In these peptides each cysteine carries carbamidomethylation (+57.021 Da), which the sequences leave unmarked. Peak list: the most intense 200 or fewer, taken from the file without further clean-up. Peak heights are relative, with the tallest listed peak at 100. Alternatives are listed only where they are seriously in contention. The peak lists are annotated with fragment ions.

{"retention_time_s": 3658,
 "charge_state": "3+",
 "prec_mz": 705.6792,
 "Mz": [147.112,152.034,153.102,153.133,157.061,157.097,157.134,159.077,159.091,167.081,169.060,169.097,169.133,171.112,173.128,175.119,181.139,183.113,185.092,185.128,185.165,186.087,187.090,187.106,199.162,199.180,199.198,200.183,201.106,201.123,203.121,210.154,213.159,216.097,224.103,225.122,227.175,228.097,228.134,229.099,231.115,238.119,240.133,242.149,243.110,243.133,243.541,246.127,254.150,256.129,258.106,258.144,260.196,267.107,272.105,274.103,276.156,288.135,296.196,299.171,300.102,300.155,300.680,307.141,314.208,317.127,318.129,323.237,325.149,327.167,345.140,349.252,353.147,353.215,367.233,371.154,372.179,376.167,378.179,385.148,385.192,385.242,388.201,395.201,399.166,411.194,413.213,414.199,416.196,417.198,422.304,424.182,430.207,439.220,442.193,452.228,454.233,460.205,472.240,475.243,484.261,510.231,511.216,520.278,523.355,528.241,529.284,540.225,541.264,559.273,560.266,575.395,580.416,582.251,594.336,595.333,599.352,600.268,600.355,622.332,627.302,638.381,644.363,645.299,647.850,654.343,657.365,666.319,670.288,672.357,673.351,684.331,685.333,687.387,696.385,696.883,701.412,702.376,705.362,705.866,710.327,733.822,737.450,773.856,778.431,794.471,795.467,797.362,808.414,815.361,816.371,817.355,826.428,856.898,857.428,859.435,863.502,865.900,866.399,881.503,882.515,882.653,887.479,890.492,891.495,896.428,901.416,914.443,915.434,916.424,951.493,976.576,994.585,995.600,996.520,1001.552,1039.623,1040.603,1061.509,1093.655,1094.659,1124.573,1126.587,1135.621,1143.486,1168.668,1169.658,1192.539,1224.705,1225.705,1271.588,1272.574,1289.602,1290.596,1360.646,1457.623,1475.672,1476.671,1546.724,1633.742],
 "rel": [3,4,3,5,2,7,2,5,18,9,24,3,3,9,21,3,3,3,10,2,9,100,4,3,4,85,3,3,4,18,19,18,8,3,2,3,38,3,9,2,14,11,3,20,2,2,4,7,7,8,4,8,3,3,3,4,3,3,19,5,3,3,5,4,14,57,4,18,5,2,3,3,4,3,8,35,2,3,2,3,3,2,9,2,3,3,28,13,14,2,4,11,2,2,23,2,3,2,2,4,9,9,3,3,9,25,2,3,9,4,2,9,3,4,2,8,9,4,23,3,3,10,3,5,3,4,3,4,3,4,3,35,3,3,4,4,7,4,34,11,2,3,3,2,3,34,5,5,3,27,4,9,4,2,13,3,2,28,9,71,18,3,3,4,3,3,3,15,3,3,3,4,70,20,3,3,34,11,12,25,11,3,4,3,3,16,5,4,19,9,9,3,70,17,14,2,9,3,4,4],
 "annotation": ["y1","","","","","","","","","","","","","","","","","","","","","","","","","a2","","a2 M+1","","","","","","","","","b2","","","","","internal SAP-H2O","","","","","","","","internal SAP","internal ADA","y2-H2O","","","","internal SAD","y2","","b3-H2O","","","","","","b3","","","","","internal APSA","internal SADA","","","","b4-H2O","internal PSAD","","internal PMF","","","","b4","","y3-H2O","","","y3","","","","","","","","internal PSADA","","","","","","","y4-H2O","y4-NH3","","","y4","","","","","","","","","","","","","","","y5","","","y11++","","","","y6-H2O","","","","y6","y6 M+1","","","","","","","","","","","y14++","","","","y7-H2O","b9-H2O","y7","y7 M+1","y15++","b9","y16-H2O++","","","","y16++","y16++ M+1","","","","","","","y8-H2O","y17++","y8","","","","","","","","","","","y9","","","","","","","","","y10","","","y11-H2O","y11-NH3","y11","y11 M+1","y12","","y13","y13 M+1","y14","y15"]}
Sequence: IISAPSADAPMFVMGVN[+0.9840]HEK [firm]
PTMs: deamidation on N17
Explained intensity: 35%
Backbone bonds with an ion: 18 of 19
Precursor neutral mass: 2114.016 Da
Order not fixed by the main ion series: none

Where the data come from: The sample was obtained from Homo sapiens. The sample: strain: HCA2-hTert; material: primary fibroblasts; genotype: ATG7 knockout; treatment: heavy SILAC labeling (13C6 Arg, 13C6 Lys); time: 2 days of labeling; medium: SILAC MEM with 15% dialyzed FBS; setting: confluent quiescent culture. The fragmentation method was HCD.